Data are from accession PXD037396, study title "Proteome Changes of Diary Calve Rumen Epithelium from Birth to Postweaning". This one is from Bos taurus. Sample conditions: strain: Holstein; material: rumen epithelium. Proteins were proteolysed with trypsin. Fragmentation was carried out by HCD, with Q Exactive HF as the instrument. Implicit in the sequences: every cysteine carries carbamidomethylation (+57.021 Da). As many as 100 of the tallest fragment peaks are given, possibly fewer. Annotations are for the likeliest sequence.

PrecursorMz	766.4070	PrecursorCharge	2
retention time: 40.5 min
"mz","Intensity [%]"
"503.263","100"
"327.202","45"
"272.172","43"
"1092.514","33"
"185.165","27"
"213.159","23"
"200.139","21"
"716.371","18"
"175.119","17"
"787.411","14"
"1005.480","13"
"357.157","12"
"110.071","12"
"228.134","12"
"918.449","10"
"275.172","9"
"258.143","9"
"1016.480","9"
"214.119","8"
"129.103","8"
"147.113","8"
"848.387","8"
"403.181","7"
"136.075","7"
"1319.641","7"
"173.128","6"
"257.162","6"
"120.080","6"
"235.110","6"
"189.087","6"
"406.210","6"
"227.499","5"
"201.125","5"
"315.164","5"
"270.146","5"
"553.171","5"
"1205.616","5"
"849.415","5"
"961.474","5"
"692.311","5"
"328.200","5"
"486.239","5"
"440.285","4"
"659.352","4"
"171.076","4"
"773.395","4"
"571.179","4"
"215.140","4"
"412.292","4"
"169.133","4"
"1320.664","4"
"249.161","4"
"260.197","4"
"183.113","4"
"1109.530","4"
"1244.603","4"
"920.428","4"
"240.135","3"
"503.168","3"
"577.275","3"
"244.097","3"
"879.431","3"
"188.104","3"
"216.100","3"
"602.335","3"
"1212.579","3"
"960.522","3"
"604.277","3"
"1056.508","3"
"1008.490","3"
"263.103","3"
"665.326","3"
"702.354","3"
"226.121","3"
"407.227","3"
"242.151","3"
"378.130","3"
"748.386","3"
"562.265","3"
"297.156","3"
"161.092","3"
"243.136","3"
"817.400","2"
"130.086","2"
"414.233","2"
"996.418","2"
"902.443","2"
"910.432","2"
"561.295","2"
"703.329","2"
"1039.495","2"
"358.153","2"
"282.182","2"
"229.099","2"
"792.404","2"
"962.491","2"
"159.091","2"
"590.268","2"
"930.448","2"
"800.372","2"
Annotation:
- 147.113: y(1) +K
- 275.172: y(2) +Q
- 406.210: y(3) +M
- 503.263: y(4) +P
- 602.335: y(5) +V
- 659.352: y(6) +G
- 716.371: y(7) +G
- 787.411: y(8) +A
- 918.449: y(9) +M
- 1005.480: y(10) +S
- 1092.514: y(11) +S
- 1319.641: y(13) +NI
- 213.159: b(2) +LV
- 327.202: b(3) +N
- 440.285: b(4) +I
- 129.103: y(1)-H2O
- 130.086: y(1)-NH3
- 257.162: y(2)-H2O
- 258.143: y(2)-NH3
- 486.239: y(4)-NH3
- 185.165: a(2)
- 412.292: a(4)
- 173.128: IS-CO internal
- 183.113: IS-H2O internal
- 200.139: NI-CO internal
- 201.125: IS internal
- 214.119: VN internal
- 228.134: NI internal
- 229.099: PM internal
- 297.156: NIS-H2O internal
- 315.164: NIS internal
- 357.157: PMQ internal
- 414.233: VNIS internal
Sequence: LVNISSMAGGVPMQK
Match probability: 0.99
Other candidates: nothing close
Mass error: +6.3 ppm
Share of listed intensity explained: 59%
Cleavages seen: 13 of 14
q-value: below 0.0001
Order taken from the database: L1-V2